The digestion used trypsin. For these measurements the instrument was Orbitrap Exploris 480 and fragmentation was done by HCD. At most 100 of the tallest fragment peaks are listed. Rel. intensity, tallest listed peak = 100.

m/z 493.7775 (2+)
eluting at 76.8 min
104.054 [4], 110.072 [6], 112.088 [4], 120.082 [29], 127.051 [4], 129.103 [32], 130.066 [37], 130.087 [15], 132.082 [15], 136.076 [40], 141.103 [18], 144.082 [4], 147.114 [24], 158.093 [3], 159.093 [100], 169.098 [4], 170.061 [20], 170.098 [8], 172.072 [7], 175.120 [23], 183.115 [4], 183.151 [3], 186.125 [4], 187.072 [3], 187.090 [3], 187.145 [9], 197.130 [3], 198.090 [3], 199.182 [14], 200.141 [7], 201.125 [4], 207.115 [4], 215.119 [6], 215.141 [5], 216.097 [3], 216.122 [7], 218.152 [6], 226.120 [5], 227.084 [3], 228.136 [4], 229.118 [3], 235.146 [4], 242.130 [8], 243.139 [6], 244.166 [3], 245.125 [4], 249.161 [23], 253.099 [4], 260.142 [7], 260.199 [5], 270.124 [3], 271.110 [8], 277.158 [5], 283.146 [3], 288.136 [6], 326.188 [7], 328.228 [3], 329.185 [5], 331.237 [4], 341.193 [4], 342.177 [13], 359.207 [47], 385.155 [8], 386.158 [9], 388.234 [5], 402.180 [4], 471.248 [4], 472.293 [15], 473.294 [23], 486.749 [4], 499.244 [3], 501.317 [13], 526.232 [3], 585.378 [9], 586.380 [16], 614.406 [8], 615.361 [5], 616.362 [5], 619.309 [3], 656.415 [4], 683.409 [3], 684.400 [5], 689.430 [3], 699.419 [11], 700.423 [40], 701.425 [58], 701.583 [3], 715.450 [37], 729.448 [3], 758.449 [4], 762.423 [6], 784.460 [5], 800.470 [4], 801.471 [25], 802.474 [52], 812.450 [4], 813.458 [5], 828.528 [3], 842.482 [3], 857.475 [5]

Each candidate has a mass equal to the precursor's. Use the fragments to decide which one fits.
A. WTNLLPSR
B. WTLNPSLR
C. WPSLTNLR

The answer is A, WTNLLPSR. Matched b and y ions: 8 for A, 5 for B and 2 for C.

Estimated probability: 99%
Annotation:
| m/z | ion |
|---|---|
| 112.088 | imm R-NH3 |
| 158.093 | y1-NH3 |
| 159.093 | imm W |
| 175.120 | y1 |
| 228.136 | y4-NH3²⁺ |
| 245.125 | y2-NH3 |
| 260.142 | a2 |
| 270.124 | b2-H2O |
| 288.136 | b2 |
| 329.185 | internal-TNL |
| 341.193 | y3-H2O |
| 342.177 | y3-NH3 |
| 359.207 | y3 |
| 385.155 | b3-NH3 |
| 402.180 | b3 |
| 472.293 | y4 |
| 585.378 | y5 |
| 699.419 | y6 |
| 800.470 | y7 |